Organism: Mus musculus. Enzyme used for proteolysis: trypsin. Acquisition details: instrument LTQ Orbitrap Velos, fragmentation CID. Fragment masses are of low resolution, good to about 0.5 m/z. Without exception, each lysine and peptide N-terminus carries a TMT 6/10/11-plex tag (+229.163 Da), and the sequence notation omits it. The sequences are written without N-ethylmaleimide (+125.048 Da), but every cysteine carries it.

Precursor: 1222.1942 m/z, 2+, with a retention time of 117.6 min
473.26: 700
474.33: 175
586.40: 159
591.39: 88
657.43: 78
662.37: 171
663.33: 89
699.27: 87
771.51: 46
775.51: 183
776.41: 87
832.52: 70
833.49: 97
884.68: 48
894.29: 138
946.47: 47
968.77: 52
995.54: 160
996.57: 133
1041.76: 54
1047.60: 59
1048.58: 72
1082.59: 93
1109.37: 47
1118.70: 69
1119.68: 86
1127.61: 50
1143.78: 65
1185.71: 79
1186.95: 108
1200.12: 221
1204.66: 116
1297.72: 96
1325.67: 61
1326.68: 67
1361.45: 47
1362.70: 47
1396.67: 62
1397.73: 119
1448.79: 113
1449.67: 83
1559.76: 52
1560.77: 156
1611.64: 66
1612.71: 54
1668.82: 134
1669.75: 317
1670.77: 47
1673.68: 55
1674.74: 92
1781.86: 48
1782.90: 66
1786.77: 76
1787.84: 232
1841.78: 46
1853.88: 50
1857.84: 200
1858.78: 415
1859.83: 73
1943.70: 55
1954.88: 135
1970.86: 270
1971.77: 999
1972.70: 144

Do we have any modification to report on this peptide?
None to report.

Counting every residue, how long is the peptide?
Residue count: 18.

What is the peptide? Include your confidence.
#1 LFTAIGYSENAYNLALPK (confident, 99%)

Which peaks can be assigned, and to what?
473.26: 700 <y2>
474.33: 175 <y2 isotope>
586.40: 159 <y3>
591.39: 88 <b3>
657.43: 78 <y4>
662.37: 171 <b4>
663.33: 89 <b4 isotope>
699.27: 87 <?>
771.51: 46 <?>
775.51: 183 <b5>
776.41: 87 <b5 isotope>
832.52: 70 <b6>
833.49: 97 <?>
884.68: 48 <y6>
894.29: 138 <?>
946.47: 47 <?>
968.77: 52 <?>
995.54: 160 <b7>
996.57: 133 <?>
1041.76: 54 <?>
1047.60: 59 <y7>
1048.58: 72 <?>
1082.59: 93 <b8>
1109.37: 47 <?>
1118.70: 69 <y8>
1119.68: 86 <?>
1127.61: 50 <?>
1143.78: 65 <?>
1185.71: 79 <?>
1186.95: 108 <?>
1200.12: 221 <?>
1204.66: 116 <?>
1297.72: 96 <?>
1325.67: 61 <b10>
1326.68: 67 <?>
1361.45: 47 <?>
1362.70: 47 <?>
1396.67: 62 <b11>
1397.73: 119 <?>
1448.79: 113 <y11>
1449.67: 83 <y11 isotope>
1559.76: 52 <b12>
1560.77: 156 <?>
1611.64: 66 <?>
1612.71: 54 <?>
1668.82: 134 <y13>
1669.75: 317 <?>
1670.77: 47 <?>
1673.68: 55 <b13>
1674.74: 92 <?>
1781.86: 48 <y14>
1782.90: 66 <y14 isotope>
1786.77: 76 <b14>
1787.84: 232 <?>
1841.78: 46 <?>
1853.88: 50 <?>
1857.84: 200 <b15>
1858.78: 415 <?>
1859.83: 73 <?>
1943.70: 55 <?>
1954.88: 135 <?>
1970.86: 270 <b16>
1971.77: 999 <?>
1972.70: 144 <?>